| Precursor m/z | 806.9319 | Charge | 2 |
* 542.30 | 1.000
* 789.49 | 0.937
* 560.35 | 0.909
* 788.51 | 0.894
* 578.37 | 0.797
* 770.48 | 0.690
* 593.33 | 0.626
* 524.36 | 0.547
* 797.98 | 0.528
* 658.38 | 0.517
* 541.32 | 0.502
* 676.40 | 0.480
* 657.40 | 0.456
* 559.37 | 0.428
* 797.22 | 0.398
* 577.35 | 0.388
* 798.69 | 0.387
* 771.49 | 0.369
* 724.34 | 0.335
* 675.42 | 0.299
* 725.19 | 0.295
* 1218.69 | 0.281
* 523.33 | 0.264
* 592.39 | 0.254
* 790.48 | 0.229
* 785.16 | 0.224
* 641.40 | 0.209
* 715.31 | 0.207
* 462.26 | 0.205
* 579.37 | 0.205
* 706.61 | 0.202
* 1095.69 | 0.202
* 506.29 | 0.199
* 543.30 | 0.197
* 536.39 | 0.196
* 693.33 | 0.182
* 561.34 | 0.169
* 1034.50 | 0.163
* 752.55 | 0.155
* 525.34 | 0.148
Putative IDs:
* IFQEVKSSDIAKTF (probable)
Molecular formula: C74H117N17O23
Matched intensity: 10%
Protein's organism: Homo sapiens
Order taken from the database: I1-E4, V5-D9, I10-A11, K12-T13
Ion assignments:
y10	1095.69
b9	1034.50
b11 +IA	1218.69
b13++ +KT	724.34
prec-H2O++	797.98

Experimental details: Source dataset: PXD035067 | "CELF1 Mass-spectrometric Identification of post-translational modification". The sample is from Homo sapiens. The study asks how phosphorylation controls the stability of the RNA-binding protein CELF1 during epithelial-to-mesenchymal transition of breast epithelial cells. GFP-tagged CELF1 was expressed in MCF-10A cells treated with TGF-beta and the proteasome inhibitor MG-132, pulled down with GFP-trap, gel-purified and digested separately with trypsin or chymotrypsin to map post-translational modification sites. Recorded for this sample: strain: MCF-10A; material: cells, GFP-CELF1 immunoprecipitate gel band; genotype: overexpression of GFP-tagged wild-type CELF1; extract: chymotrypsin digest. Protease: chymotrypsin. The fragmentation method was CID, and the measurements were made on Orbitrap Fusion Lumos. Fragment masses are of low resolution, good to about 0.5 m/z.